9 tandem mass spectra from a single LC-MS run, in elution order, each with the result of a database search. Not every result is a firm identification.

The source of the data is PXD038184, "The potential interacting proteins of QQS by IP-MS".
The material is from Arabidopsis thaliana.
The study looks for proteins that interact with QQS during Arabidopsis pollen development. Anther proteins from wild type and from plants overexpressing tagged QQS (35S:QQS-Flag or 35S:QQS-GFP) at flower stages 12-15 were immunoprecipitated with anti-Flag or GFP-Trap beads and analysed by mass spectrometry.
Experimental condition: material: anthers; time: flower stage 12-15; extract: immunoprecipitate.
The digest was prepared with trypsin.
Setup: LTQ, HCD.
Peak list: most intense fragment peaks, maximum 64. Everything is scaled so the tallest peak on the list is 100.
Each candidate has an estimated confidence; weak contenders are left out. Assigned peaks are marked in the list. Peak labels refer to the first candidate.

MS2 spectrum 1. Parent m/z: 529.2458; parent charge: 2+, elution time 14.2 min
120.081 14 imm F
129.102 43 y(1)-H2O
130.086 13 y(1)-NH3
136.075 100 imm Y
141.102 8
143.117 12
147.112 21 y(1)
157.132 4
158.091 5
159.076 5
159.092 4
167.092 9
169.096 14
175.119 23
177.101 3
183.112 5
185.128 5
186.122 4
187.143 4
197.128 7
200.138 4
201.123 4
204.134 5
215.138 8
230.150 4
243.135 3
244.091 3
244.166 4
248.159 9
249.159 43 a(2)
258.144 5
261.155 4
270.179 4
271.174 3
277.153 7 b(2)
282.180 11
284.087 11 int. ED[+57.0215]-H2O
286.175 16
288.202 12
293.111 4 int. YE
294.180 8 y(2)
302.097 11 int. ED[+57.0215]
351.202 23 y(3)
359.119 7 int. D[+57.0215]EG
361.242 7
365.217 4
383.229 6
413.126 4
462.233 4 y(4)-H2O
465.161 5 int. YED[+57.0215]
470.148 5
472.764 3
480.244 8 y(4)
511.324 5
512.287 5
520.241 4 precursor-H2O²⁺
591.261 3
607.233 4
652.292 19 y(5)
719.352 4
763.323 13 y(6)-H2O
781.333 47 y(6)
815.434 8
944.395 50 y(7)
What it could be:
1. IYED[+57.0215]EGFK: moderate
Observed mass: 1056.477 Da

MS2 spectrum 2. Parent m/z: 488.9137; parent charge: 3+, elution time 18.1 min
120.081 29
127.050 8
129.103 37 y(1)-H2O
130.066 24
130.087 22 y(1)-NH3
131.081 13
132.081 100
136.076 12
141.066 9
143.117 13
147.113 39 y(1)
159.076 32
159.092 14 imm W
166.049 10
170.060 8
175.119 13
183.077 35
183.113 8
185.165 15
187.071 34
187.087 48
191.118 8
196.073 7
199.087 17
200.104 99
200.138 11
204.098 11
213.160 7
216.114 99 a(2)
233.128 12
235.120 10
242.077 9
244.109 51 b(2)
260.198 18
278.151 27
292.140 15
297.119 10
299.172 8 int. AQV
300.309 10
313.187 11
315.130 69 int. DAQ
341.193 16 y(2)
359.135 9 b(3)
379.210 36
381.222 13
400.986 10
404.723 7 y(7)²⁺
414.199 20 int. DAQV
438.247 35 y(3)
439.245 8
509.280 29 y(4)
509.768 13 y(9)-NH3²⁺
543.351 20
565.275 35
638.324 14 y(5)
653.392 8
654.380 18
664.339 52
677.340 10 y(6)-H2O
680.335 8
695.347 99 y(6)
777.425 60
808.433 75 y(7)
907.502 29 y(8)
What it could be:
1. GWDAQVLGEAPH[+57.0215]K: moderate
Observed mass: 1463.719 Da

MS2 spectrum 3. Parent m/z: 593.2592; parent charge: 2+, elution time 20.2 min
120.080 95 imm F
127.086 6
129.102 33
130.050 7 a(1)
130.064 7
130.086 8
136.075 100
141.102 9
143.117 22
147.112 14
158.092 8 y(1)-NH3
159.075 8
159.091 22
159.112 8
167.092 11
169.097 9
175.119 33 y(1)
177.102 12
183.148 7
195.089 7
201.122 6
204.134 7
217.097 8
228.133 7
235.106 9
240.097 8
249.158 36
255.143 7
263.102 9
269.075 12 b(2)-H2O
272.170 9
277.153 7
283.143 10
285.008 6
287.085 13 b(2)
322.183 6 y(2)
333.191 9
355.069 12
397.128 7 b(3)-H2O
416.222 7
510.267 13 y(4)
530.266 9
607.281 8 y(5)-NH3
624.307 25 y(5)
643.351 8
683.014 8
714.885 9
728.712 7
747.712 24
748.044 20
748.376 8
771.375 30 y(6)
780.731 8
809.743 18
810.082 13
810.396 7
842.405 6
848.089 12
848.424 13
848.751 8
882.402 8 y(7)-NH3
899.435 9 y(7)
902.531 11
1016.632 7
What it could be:
1. [+27.9949]-EEQFNSTFR: moderate
Observed mass: 1184.504 Da

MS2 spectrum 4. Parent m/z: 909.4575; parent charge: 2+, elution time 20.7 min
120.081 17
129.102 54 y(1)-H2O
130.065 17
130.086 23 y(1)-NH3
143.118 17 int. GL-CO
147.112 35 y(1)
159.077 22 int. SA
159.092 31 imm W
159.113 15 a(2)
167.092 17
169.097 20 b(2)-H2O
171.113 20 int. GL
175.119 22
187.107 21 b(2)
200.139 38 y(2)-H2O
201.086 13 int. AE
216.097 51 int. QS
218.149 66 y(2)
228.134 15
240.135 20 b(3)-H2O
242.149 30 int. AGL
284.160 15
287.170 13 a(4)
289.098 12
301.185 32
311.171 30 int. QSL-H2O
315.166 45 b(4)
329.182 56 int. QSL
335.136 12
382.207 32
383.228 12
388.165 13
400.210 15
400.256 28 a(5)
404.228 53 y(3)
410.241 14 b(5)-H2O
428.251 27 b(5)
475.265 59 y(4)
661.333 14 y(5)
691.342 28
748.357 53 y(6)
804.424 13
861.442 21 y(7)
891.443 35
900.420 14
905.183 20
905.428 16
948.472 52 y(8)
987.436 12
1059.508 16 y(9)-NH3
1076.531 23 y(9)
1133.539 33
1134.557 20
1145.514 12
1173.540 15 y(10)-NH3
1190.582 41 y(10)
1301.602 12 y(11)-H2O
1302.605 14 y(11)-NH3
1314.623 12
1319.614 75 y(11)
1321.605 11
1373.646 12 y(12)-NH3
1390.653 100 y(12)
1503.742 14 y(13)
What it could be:
1. VSAGLAENQSLSE[+57.0215]AWAK: high
Modifications: carbamidomethylation on E13
Chemical formula: C78H124N22O28
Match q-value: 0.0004
Protein match: Photosystem II CP47 reaction center protein (psbB, P56777)
Observed mass: 1816.900 Da

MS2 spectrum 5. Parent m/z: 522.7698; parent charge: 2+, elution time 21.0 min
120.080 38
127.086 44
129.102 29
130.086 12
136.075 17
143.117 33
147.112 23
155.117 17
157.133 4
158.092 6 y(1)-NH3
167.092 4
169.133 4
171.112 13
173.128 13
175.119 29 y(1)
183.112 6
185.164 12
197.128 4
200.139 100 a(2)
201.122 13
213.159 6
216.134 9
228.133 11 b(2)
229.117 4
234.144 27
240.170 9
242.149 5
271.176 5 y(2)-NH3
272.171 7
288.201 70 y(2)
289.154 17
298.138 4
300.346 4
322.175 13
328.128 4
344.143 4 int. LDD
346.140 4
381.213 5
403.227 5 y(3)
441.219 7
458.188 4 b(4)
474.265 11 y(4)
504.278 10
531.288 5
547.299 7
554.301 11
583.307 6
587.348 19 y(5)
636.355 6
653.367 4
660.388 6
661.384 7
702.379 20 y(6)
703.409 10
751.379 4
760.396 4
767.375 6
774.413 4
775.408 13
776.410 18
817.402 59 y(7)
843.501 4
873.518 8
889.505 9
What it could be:
1. [+57.0215]-GLDDIADIR: moderate
Observed mass: 1043.525 Da

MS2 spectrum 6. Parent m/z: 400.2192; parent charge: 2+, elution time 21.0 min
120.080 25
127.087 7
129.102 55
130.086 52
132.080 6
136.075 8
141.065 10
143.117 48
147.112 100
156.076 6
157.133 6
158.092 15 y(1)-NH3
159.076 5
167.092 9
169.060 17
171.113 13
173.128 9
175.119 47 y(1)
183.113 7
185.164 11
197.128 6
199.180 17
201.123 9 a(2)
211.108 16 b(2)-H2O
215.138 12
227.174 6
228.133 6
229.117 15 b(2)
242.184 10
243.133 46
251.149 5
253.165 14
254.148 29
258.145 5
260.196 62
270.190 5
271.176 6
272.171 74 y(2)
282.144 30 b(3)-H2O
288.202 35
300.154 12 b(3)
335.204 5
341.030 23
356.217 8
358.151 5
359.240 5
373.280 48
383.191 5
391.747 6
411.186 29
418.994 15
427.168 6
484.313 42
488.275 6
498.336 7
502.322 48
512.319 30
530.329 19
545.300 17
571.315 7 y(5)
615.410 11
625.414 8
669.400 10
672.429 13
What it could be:
1. [+27.9949]-VTALDPR: high
Modifications: formylation on the N-terminus
Chemical formula: C34H58N10O12
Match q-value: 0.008
Protein match: Phosphoribulokinase, chloroplastic (At1g32060, P25697)
Observed mass: 798.424 Da

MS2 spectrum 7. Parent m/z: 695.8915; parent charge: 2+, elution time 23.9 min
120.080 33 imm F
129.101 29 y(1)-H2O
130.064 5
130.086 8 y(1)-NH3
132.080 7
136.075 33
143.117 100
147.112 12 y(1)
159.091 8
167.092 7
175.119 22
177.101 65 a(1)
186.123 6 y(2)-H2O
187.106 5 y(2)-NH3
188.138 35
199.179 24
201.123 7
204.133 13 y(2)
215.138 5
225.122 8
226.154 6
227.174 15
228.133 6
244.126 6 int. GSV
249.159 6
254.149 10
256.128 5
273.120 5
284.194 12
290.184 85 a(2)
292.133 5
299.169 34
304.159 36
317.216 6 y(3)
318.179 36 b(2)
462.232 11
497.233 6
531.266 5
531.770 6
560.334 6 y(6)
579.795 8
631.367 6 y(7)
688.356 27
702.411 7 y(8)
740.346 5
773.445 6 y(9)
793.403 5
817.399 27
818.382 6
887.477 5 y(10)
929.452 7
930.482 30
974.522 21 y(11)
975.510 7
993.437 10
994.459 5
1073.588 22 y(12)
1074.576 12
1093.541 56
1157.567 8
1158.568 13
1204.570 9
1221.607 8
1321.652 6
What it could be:
1. [+57.0215]-FLVSNAAAGSVIGK: moderate
Observed mass: 1389.768 Da

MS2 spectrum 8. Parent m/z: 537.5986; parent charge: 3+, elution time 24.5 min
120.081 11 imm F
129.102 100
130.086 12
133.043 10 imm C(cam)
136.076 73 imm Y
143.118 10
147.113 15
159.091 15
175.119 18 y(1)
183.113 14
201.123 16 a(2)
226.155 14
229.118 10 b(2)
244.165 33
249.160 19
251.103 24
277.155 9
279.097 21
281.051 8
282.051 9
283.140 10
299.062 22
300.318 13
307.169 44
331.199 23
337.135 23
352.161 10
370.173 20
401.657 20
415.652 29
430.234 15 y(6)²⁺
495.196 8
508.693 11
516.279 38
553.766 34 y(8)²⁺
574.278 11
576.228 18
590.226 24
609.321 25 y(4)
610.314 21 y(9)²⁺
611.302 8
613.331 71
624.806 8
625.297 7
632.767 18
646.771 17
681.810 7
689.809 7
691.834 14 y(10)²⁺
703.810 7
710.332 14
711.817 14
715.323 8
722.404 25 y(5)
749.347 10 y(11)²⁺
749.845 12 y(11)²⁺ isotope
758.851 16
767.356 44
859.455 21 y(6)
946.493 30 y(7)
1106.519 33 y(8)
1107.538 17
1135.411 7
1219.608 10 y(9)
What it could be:
1. IDYLC[+57.0215]SHLC[+71.0371]FLR: moderate
Observed mass: 1609.774 Da

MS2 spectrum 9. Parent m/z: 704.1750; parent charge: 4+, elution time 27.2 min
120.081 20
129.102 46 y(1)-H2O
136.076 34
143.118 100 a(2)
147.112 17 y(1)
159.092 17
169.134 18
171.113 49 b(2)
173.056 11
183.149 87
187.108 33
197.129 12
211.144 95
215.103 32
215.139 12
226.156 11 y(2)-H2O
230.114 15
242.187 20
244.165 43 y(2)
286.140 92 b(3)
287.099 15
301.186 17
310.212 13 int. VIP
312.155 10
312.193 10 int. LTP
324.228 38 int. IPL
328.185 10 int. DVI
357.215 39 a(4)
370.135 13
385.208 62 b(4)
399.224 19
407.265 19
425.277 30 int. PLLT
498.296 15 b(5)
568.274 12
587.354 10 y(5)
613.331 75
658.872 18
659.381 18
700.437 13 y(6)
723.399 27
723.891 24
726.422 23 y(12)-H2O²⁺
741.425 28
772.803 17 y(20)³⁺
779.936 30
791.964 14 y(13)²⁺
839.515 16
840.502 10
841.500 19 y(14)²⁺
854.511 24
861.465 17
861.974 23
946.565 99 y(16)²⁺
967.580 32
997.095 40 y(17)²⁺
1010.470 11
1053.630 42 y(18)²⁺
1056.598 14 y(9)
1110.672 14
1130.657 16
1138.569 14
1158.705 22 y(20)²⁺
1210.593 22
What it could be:
1. AVDVIPLLTPIVLD[+57.0215]KIEQVIQSKPK: low
2. AVDVIPLLTPIVLDKIE[+57.0215]QVIQSKPK: very low
3. AVDVIPLLTPIVLDK[+57.0215]IEQVIQSKPK: very low
The fragments leave the site open.
Observed mass: 2812.671 Da